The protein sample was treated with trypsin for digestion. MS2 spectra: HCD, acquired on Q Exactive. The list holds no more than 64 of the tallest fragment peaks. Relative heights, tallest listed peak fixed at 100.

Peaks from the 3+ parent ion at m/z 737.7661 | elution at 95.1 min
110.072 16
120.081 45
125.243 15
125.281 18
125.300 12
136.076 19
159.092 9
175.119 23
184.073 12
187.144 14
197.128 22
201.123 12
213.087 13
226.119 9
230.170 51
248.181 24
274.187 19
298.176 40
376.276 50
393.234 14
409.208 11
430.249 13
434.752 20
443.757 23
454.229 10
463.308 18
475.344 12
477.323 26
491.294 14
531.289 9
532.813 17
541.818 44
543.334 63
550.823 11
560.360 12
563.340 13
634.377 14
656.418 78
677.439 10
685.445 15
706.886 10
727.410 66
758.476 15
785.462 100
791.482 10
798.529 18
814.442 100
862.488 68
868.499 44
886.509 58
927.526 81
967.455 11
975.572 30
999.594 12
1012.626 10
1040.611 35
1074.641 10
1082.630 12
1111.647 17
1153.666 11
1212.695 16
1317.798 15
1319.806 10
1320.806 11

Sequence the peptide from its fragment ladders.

The precursor's neutral mass is 2210.276 Da, given m/z 737.7661 and charge 3+.

y ladder (C-terminus first), start = water + proton (19.018):
y1 175.119: +156.101 = R
y2 274.187: +99.068 = V
y4 531.289: +257.102 = a gap that may be A + W, or C(+57.02) + P, or E + Q (this step gives no order)
y6 727.410: +196.121 = a gap that may be P + V (this step gives no order)
y7 814.442: +87.032 = S
y8 927.526: +113.084 = L/I
y9 1040.611: +113.085 = L/I
y10 1111.647: +71.036 = A
y11 1212.695: +101.048 = T
From the last y ion to the intact peptide (MH+): 998.59 = a gap (residues unknown)

We read the b series from the N-terminus, starting from a proton (1.007):
b2 430.249: +429.242 = a gap that may be A + E, after taking off the terminal +229.16 (this step gives no order)
b3 543.334: +113.085 = L/I
b4 656.418: +113.084 = L/I
b5 785.462: +129.044 = E
b6 886.509: +101.047 = T
b7 999.594: +113.085 = L/I

Putting the steps together: [gap 429.242]LLETLTALLS[gap 196.121][gap 257.102]VR. This is not a full sequence. L stands for leucine or isoleucine, which have the same mass.

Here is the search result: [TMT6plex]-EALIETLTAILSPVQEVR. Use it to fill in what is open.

[TMT6plex]-EA weighs 429.243, for the gap of 429.242.
PV weighs 196.121, for the gap of 196.121.
QE weighs 257.101, for the gap of 257.102.
Total: 2210.272 Da calculated, 2210.276 Da from the precursor.

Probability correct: 99%
Explained peaks: 175.119 = y1; 274.187 = y2; 531.289 = y4; 727.410 = y6; 814.442 = y7; 927.526 = y8; 1040.611 = y9; 1111.647 = y10; 1212.695 = y11; 430.249 = b2; 543.334 = b3; 656.418 = b4; 785.462 = b5; 886.509 = b6; 999.594 = b7; 868.499 = b6-H2O; 1082.630 = b8-H2O; 1153.666 = b9-H2O; 197.128 = internal PV; 201.123 = internal LS; 298.176 = internal LSP; 454.229 = internal PVQE; 230.170 = cleaved tag